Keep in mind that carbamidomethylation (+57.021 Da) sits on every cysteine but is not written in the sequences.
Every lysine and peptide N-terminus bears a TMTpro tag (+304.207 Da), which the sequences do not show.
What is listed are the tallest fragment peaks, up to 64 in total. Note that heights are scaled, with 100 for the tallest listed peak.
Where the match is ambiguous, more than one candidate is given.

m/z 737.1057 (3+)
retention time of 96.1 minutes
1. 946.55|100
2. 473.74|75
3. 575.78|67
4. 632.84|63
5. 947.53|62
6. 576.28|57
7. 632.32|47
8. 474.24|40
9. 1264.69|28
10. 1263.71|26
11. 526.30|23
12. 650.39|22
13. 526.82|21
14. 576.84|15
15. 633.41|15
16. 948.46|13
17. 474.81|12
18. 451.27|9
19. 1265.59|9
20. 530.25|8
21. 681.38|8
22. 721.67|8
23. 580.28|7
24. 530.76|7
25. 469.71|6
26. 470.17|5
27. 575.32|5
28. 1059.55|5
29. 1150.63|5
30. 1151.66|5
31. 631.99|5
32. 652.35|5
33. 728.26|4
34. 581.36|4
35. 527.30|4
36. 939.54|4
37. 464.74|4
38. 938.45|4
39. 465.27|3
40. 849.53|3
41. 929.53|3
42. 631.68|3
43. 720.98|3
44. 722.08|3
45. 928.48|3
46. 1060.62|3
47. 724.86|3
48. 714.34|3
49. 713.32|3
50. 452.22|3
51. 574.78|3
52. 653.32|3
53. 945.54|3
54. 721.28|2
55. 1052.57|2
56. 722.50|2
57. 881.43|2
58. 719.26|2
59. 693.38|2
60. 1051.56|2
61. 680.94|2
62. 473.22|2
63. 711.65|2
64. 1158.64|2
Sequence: YLATQGIVIPPATEK (prob. 99%)
Chemical formula: C90[13C]14H171N19[15N]4O28 | Mass error: -2.8 ppm | Matched intensity: 57% | Bonds covered: 10 of 14 | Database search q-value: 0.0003 | Protein: Uncharacterized protein C3orf38 (C3orf38, Q5JPI3) | Organism: Homo sapiens | Order taken from the database: Y1-A3, T4-Q5, P11-A12
Peaks accounted for: 451.27 is y1 | 452.22 is y1+i | 473.74 is y6^2 | 526.30 is b7^2 | 530.25 is y7^2 | 575.78 is b8^2 | 580.28 is y2 | 632.84 is b9^2 | 652.35 is b3 | 653.32 is b3+i | 680.94 is b10^2 | 681.38 is y3 | 849.53 is y5 | 881.43 is b5 | 928.48 is y6-18 | 929.53 is y6-17 | 938.45 is b6 | 946.55 is y6 | 947.53 is y6+i | 1051.56 is b7 | 1059.55 is y7 | 1060.62 is y7+i | 1150.63 is b8 | 1158.64 is y8 | 1263.71 is b9

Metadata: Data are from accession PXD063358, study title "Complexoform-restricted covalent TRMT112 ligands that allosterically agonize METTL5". Organism of origin: Homo sapiens. Conditions of this sample: strain: Ramos; material: cells; extract: streptavidin enrichment of probe-labelled proteins (protein-directed ABPP); method: TMT multiplex, MS3, Orbitrap; multiplexed conditions: DMSO or competitors FWG-1A, FWG-1B, FWG-2A, FWG-2B (50 µM, 3 h) followed by alkyne probes FWG-3A, FWG-3B, FWG-4A, FWG-4B (10 µM, 1 h); fraction: 09. Digestion was done with trypsin. The method of fragmentation was CID. Low-resolution MS/MS; allow 0.5 m/z on fragment masses.